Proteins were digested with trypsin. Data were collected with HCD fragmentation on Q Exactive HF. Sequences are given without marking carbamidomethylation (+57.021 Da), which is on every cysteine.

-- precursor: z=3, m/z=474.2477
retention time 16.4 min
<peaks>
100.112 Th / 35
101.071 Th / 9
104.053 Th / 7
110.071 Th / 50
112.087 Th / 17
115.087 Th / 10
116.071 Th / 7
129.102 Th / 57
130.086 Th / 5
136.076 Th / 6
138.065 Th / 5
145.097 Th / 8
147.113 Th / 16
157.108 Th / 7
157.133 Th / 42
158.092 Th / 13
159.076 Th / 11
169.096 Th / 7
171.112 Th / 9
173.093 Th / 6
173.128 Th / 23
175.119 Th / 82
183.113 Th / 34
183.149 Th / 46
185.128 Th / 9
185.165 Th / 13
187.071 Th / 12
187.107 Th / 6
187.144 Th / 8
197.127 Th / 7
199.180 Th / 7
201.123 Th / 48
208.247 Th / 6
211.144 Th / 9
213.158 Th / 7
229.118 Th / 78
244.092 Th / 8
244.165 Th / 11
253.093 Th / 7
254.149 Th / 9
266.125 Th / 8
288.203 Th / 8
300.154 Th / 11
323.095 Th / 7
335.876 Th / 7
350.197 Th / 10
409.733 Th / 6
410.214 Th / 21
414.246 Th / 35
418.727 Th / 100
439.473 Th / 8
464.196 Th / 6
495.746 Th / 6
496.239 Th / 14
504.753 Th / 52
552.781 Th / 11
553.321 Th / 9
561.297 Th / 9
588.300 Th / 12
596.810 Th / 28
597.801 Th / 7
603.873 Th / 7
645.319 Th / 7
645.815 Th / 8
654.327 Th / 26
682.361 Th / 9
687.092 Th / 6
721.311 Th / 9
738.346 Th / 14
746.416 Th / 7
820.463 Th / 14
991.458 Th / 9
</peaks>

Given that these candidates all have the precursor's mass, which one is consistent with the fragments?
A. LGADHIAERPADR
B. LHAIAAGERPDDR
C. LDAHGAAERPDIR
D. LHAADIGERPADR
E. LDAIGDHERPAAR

Answer E: LDAIGDHERPAAR. Compare the matched b and y ions: 3 for A, 2 for B, 7 for C, 2 for D and 12 for E.

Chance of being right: 0.99
Fragment annotation:
| m/z | ion |
|---|---|
| 110.07 | immonium H |
| 112.09 | immonium R-NH3 |
| 157.11 | y1-H2O |
| 157.13 | int(AI-CO) |
| 158.09 | y1-NH3 |
| 159.08 | int(DA-CO) |
| 169.10 | int(PA) |
| 171.11 | int(IG) |
| 175.12 | y1 |
| 185.13 | int(AI) |
| 187.07 | int(DA) |
| 201.12 | a2 |
| 229.12 | b2 |
| 253.09 | int(DH) |
| 300.15 | b3 |
| 350.20 | y6(2+) |
| 410.21 | y7-NH3(2+) |
| 414.25 | y4 |
| 418.73 | y7(2+) |
| 495.75 | y9-H2O(2+) |
| 496.24 | y9-NH3(2+) |
| 504.75 | y9(2+) |
| 552.78 | b10(2+) |
| 553.32 | y5-NH3 |
| 561.30 | y10(2+) |
| 588.30 | b11(2+) |
| 596.81 | y11(2+) |
| 645.32 | y12-H2O(2+) |
| 645.82 | y12-NH3(2+) |
| 654.33 | y12(2+) |
| 682.36 | y6-NH3 |
| 991.46 | y9-NH3 |